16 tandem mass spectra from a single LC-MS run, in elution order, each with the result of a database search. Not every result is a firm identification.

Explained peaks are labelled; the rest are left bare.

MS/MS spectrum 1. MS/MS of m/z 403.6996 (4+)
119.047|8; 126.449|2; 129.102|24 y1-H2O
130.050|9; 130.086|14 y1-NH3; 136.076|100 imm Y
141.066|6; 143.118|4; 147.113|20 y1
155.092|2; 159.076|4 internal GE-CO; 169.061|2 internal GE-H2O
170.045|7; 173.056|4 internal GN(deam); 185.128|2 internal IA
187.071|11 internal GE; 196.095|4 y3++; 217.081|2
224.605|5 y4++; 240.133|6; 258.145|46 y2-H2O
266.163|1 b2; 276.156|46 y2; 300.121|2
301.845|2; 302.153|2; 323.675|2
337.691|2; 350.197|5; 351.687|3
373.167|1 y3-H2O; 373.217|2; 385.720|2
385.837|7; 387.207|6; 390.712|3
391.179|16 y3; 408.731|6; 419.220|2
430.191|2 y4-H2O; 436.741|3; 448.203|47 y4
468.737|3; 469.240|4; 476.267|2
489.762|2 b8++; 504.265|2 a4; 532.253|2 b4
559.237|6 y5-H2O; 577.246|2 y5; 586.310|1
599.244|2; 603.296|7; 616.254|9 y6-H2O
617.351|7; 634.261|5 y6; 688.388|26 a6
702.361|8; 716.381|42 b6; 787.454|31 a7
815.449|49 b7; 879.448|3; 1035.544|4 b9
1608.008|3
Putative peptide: HKEHIAVYGEGN(deam)EK (highly likely)
Chemical formula: C70H106N20O24
Explained intensity: 80%
Taxon: Sordaria macrospora

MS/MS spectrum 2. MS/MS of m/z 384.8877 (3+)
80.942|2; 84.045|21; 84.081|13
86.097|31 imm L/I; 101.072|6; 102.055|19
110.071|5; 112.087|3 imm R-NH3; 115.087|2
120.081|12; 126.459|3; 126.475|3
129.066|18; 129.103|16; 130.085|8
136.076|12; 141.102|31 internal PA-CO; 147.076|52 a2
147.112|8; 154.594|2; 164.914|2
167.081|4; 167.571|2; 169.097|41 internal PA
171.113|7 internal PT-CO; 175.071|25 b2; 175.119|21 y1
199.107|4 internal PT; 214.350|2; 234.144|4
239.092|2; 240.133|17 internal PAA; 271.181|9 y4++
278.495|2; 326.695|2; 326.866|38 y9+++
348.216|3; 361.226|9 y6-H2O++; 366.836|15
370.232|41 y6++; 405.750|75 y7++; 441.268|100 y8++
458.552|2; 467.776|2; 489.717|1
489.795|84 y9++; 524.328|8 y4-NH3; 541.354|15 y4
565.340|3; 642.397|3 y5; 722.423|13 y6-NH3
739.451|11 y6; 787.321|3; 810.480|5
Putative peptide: SSPAAPTPLRR (almost certain)
Chemical formula: C49H85N17O15
Explained intensity: 76%
Taxon: Sordaria macrospora

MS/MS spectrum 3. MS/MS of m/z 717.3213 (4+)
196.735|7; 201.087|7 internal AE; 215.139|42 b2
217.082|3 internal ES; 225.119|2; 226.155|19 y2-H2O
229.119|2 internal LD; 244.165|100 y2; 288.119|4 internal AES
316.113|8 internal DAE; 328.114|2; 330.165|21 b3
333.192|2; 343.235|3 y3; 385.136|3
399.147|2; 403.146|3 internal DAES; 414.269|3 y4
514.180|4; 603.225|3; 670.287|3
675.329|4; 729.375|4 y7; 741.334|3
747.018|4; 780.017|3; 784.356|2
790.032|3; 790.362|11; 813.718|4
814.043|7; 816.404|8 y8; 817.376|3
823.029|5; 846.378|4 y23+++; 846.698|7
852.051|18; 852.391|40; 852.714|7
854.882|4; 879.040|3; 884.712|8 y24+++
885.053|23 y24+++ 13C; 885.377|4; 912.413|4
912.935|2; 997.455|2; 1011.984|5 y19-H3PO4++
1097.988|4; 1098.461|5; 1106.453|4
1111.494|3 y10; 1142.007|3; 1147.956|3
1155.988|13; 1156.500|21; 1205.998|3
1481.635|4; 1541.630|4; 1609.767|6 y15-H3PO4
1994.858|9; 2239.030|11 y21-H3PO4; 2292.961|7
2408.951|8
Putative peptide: TLDAESEAQVDKHESDS(ph)KSGEEAVPK (more likely than not) / TLDAESEAQVDKHES(ph)DSKSGEEAVPK (less likely)
Taxon: Sordaria macrospora

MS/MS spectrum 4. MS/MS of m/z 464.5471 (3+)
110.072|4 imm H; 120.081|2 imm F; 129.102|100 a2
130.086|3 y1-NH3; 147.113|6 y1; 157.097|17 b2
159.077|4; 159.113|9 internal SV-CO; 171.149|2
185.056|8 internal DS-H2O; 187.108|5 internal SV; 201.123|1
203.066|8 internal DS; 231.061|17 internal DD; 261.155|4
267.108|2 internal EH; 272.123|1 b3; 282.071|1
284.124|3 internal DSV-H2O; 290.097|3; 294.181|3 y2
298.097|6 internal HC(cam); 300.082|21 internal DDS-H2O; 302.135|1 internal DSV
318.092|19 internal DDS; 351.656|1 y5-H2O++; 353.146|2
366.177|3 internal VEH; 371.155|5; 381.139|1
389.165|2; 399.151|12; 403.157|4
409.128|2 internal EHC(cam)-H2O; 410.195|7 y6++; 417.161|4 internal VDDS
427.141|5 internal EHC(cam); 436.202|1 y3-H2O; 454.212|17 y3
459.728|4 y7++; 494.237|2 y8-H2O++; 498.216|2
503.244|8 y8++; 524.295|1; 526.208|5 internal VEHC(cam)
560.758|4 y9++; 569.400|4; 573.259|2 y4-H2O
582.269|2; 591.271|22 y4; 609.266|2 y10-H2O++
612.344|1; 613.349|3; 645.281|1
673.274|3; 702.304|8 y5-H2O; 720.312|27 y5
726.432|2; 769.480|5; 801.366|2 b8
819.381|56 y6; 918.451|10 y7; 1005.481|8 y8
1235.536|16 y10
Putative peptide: GVDDSVVEHC(cam)FK (almost certain)
Chemical formula: C59H90N16O21S
Explained intensity: 87%
Taxon: Sordaria macrospora

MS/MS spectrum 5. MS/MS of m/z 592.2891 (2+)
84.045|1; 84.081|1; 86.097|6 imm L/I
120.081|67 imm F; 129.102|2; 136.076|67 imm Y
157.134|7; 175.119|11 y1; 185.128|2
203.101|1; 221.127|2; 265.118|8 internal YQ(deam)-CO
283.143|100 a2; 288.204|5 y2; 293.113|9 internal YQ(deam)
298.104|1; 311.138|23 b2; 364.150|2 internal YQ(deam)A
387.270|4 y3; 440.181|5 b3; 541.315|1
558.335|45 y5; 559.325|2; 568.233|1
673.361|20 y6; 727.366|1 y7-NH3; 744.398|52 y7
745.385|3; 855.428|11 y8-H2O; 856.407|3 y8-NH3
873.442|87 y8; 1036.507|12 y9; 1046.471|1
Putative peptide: FYQ(deam)ADGNVLR (almost certain)
Chemical formula: C53H78N14O17
Explained intensity: 95%
Taxon: Sordaria macrospora

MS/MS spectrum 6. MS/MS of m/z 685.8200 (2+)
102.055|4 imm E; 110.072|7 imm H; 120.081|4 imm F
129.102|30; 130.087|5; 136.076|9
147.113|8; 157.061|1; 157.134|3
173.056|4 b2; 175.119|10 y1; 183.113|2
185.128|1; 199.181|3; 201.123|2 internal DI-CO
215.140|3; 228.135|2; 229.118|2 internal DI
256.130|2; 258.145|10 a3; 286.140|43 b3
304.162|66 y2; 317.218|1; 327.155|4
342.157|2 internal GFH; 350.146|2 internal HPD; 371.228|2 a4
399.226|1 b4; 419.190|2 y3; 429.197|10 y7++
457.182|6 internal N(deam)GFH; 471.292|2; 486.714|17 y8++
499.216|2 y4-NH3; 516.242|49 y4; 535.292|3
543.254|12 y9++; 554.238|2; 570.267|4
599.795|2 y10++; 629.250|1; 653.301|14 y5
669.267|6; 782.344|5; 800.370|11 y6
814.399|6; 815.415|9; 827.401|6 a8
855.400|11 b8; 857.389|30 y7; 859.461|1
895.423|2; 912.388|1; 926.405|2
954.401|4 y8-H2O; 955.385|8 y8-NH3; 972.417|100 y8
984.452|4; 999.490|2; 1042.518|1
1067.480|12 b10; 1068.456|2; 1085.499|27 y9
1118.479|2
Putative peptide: GDILN(deam)GFHPDER (almost certain)
Chemical formula: C59H87N17O21
Explained intensity: 79%
Taxon: Sordaria macrospora

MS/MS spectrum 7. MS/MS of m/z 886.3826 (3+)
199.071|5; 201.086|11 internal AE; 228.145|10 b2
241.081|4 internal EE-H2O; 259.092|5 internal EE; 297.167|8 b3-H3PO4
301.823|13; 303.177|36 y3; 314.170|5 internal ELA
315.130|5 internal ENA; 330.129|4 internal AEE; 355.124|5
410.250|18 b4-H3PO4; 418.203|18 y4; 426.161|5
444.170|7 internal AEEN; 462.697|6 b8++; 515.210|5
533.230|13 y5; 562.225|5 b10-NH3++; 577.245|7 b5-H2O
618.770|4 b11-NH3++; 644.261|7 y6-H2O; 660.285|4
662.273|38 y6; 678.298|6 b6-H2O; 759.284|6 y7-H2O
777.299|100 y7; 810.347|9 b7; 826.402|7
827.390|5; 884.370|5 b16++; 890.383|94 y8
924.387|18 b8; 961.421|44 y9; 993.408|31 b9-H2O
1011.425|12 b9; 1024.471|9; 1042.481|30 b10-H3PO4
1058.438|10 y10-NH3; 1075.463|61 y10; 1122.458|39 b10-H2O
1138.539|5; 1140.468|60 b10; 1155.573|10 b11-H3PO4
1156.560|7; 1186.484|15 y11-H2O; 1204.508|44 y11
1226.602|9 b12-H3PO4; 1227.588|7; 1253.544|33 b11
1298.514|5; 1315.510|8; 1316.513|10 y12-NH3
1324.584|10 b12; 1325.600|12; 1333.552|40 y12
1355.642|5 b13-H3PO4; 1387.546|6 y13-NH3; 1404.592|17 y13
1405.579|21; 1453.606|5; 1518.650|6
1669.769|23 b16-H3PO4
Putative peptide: RAS(ph)LSTNNSELAEENAIDEDDGAR (highly likely)
Chemical formula: C101H166N33O49P
Explained intensity: 88%
Taxon: Sordaria macrospora

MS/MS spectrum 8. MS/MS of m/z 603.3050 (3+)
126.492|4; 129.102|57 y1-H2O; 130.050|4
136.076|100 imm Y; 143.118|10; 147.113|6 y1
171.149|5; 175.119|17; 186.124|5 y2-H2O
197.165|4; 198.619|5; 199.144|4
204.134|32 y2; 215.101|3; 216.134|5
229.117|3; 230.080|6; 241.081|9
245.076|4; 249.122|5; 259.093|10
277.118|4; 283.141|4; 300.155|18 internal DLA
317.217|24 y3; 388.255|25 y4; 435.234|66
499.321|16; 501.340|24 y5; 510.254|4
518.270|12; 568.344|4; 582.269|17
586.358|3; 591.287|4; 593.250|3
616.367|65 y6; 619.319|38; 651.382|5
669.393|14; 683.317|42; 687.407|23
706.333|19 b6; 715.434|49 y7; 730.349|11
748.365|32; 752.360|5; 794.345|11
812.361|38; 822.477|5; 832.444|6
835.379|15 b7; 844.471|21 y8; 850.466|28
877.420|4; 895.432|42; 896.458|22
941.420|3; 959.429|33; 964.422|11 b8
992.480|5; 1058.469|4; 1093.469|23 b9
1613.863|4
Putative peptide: IKGEYDEEEVDLALGK (almost certain)
Chemical formula: C79H126N18O30
Explained intensity: 45%
Taxon: Sordaria macrospora

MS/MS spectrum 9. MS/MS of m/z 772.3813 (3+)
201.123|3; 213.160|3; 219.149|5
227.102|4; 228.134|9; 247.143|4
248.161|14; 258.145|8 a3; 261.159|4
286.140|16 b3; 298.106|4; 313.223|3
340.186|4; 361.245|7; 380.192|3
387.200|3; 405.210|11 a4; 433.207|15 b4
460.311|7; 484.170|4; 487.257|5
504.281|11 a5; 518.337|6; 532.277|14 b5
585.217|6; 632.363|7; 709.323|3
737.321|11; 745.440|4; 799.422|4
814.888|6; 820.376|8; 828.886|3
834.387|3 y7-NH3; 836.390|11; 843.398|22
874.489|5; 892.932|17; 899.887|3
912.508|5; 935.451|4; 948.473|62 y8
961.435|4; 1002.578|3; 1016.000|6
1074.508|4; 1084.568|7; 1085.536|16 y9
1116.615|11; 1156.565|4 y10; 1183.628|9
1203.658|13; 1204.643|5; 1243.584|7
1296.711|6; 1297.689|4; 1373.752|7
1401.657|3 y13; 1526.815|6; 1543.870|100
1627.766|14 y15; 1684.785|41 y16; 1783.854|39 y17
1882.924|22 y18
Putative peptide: N(deam)GLFVVGPESASAHPGPAC(cam)YRK (more likely than not)

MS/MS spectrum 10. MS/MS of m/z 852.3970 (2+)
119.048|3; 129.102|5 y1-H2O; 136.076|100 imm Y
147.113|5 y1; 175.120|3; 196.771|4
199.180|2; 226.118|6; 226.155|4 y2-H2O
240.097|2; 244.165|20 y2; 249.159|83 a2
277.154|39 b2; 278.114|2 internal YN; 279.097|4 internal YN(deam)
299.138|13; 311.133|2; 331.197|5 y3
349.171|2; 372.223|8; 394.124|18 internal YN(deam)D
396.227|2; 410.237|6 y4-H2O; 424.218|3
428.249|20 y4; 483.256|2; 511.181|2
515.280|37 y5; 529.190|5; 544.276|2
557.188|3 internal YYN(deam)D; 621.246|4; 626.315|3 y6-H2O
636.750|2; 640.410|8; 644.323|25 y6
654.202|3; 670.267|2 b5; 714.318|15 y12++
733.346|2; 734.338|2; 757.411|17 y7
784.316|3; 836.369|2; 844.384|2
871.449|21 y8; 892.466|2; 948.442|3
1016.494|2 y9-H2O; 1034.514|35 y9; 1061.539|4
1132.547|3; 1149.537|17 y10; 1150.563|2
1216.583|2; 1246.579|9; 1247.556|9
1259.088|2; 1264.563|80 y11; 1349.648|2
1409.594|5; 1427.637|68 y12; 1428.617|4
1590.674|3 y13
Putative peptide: LYYN(deam)DYNLESPSPK (almost certain)
Chemical formula: C78H110N16O27
Explained intensity: 83%
Taxon: Sordaria macrospora

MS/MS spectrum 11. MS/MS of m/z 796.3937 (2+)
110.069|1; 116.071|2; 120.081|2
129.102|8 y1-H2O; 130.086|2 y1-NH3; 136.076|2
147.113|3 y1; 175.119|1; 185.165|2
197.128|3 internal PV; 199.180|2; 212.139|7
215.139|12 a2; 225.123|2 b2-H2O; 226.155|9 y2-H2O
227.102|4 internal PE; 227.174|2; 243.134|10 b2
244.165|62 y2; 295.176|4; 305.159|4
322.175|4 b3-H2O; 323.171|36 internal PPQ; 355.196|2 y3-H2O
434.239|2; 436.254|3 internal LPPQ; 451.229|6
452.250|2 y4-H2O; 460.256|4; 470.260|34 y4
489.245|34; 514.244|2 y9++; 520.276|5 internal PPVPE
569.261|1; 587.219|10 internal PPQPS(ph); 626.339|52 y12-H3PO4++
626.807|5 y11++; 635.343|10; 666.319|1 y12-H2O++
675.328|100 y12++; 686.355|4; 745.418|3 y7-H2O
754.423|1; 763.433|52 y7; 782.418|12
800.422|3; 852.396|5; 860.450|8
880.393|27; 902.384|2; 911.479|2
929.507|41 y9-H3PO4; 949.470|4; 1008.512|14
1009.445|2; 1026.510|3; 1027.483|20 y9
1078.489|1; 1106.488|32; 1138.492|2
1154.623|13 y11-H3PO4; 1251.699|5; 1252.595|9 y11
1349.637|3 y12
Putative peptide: ELPPQPS(ph)PPVPEPK (almost certain)
Chemical formula: C70H111N16O24P
Explained intensity: 70%
Taxon: Sordaria macrospora

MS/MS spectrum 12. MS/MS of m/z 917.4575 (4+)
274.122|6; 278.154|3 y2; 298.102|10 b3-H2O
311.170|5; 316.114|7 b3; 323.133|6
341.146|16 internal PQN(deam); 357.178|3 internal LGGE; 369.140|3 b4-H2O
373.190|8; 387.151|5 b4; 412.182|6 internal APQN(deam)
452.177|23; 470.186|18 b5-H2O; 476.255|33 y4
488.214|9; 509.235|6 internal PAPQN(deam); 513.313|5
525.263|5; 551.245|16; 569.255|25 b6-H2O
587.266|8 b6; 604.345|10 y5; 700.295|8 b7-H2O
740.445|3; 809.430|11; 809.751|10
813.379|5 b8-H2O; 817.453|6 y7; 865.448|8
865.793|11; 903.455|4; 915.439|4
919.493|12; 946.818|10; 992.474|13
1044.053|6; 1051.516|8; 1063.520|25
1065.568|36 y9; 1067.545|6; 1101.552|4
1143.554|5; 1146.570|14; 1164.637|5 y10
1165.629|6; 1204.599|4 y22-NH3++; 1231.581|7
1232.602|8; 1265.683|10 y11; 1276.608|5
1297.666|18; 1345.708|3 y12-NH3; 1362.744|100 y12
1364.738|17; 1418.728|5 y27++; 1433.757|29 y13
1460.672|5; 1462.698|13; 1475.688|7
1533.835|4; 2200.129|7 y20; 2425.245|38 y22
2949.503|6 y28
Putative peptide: EEGATVMLGGEPAPQN(deam)GKGFYVAPTVFTNVKPTMK (more likely than not)

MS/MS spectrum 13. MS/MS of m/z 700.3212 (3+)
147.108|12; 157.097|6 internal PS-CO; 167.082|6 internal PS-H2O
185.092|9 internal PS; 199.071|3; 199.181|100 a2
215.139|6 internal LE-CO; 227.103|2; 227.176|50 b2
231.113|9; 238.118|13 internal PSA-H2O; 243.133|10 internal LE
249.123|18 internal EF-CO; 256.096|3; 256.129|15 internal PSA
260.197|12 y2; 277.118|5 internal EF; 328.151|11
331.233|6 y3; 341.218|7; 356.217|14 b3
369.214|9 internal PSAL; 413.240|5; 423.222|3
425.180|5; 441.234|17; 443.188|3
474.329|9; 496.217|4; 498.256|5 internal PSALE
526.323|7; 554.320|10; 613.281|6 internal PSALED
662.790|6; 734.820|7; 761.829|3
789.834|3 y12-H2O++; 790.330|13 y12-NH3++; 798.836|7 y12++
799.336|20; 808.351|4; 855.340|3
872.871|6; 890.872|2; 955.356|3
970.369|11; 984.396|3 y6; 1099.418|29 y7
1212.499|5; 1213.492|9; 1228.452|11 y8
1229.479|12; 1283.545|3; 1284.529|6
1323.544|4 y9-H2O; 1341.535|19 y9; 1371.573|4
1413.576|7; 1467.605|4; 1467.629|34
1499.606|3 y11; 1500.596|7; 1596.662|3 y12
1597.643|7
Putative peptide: LLEFPSALEDC(gsh)NMAIK (highly likely)
Chemical formula: C89H143N21O31S3
Explained intensity: 58%
Taxon: Sordaria macrospora

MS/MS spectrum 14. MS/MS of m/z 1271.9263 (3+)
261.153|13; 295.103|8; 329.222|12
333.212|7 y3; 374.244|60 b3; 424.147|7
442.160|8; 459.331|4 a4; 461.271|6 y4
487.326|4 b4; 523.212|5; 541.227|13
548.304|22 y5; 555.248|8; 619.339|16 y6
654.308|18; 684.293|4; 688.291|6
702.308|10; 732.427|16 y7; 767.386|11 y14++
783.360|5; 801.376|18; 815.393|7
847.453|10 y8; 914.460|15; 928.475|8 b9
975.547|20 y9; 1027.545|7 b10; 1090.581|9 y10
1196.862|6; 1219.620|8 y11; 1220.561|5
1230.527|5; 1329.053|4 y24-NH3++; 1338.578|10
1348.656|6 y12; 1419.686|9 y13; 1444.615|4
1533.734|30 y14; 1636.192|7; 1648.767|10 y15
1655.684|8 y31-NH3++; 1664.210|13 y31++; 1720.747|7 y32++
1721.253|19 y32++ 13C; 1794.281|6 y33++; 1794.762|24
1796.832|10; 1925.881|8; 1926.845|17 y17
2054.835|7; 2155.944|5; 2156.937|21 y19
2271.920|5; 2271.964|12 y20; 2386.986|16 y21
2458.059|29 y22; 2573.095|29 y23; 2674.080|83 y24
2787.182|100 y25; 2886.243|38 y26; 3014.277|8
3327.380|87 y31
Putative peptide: IIFLGD(-h2o)GTEVLTDADDTEMFDNAEEDKDLASQVSK (about even) / IIFLGDGT(-h2o)EVLTDADDTEMFDNAEEDKDLASQVSK (less likely) / IIFLGDGTE(-h2o)VLTDADDTEMFDNAEEDKDLASQVSK (less likely)

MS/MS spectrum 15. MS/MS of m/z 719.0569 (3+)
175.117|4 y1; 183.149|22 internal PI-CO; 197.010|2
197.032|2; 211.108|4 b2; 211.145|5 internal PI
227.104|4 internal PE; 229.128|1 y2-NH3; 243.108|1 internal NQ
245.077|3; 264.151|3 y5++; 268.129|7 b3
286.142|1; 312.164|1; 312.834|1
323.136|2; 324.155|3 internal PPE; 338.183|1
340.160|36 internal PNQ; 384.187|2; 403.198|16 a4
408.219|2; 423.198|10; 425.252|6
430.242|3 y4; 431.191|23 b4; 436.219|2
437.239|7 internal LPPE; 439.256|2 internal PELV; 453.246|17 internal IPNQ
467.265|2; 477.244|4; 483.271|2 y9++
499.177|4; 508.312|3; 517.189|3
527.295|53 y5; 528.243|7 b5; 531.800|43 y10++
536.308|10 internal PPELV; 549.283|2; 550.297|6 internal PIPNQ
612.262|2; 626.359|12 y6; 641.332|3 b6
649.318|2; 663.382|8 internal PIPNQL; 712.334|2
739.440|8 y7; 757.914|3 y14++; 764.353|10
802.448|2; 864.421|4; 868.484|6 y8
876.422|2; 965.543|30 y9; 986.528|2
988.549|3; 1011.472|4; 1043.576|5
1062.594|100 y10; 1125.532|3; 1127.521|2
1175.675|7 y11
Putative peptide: LN(-nh3)GYPIPNQLPPELVPPSAR (more likely than not)

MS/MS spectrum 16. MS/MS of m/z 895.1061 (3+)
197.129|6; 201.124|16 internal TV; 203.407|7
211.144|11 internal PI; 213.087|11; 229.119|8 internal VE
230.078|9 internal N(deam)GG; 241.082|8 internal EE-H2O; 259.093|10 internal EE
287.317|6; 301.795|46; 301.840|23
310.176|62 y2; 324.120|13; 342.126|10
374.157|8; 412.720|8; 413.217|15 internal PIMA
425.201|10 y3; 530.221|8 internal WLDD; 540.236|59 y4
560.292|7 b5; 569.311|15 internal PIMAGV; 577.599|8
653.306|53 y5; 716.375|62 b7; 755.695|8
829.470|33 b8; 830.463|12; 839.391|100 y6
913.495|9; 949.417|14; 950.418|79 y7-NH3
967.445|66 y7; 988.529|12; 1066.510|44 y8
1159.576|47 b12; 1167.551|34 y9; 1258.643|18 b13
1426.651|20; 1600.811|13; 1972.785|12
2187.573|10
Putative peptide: FPIMAGVLTN(deam)GGVEETVQWLDDYK (highly likely)
Chemical formula: C122H183N27O39S
Explained intensity: 75%
Taxon: Sordaria macrospora

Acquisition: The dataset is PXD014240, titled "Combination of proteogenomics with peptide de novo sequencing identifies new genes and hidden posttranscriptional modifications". The sample derives from Sordaria macrospora. Recorded for this sample: strain: R19027 (wild type); genotype: wild type; genome: PRJNA391581; material: mycelium; time: 7 days; medium: BMM liquid medium; method: trypsin digestion, pH 8. Cleavage enzyme: trypsin.